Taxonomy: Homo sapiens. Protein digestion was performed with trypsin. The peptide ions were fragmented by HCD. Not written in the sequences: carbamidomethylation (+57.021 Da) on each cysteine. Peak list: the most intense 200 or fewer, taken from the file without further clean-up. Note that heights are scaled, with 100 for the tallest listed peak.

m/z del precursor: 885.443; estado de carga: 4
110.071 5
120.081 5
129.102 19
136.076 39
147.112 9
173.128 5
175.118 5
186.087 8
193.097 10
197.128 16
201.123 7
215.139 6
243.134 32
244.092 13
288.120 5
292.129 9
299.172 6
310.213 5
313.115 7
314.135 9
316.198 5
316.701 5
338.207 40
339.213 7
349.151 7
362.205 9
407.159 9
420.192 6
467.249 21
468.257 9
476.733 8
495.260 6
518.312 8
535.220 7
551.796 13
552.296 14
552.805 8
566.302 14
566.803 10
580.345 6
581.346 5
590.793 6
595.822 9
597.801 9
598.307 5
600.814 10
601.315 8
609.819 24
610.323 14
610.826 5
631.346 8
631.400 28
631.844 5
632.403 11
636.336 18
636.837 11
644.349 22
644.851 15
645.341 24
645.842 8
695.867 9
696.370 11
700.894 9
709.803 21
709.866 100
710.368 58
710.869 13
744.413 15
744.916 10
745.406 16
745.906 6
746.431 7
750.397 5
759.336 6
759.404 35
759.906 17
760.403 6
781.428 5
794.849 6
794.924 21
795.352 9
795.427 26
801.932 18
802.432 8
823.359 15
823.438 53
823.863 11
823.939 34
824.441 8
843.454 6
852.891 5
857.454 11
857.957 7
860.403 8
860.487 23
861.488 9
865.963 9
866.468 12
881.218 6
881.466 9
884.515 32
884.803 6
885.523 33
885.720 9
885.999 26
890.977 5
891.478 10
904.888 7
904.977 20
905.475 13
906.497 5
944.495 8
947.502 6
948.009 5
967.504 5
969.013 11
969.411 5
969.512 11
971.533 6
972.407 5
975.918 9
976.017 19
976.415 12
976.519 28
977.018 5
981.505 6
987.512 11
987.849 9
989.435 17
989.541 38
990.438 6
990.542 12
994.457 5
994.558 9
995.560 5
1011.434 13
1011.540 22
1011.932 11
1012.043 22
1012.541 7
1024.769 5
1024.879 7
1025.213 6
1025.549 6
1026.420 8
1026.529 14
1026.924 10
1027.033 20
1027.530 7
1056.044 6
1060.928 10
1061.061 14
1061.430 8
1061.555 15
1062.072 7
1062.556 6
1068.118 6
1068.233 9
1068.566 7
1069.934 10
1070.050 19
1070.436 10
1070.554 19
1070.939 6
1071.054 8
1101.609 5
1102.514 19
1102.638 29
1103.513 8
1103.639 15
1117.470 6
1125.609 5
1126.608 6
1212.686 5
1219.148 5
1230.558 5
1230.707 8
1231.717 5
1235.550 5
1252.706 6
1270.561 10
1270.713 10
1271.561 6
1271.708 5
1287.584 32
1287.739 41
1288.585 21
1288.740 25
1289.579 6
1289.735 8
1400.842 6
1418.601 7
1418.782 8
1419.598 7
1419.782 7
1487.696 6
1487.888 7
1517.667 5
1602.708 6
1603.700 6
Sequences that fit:
1. [Gln->pyro-Glu]-QILELEERHSAEVAGYQDSIGQLENDLRNTK (90%)
Monoisotopic mass: 3537.7336 Da
Intensity explained: 40%
Cleavages seen: 23 of 30
Species: Homo sapiens
Assigned peaks:
709.866 b12(2+)
710.368 b12(2+) isotope
823.438 b15(2+)
338.207 b3
136.076 Y immonium
759.404 b13(2+)
823.939 b15(2+) isotope
631.400 y5
976.519 b8-H2O
795.427 b14(2+) isotope
609.819 b10(2+)
645.341 b11(2+)
860.487 y7
644.349 y11(2+)
794.924 b14(2+)
467.249 b4
636.336 b11-H2O(2+)
801.932 y14(2+)
759.906 b13(2+) isotope
197.128 a2
1061.555 y19(2+) isotope
744.413 y13(2+)
644.851 y11(2+) isotope
566.302 b9(2+)
610.323 b10(2+) isotope
1061.061 y19(2+)
552.296 y9(2+) isotope
710.869 b12(2+) 2nd isotope
551.796 y9(2+)
866.468 y15(2+) isotope
632.403 y5 isotope
636.837 b11-H2O(2+) isotope
566.803 b9(2+) isotope
600.814 b10-H2O(2+)
744.916 y13(2+) isotope
700.894 y12(2+)
147.112 y1
362.205 y3
861.488 y7 isotope
865.963 y15(2+)
518.312 y4
802.432 y14(2+) isotope
645.842 b11(2+) isotope
601.315 b10-H2O(2+) isotope
824.441 b15(2+) 2nd isotope
746.431 y6
339.213 b3 isotope
580.345 b5
495.260 y8(2+)
760.403 b13(2+) 2nd isotope
843.454 y7-NH3
316.198 y5(2+)
610.826 b10(2+) 2nd isotope
110.071 H immonium
310.213 a3
750.397 b13-H2O(2+)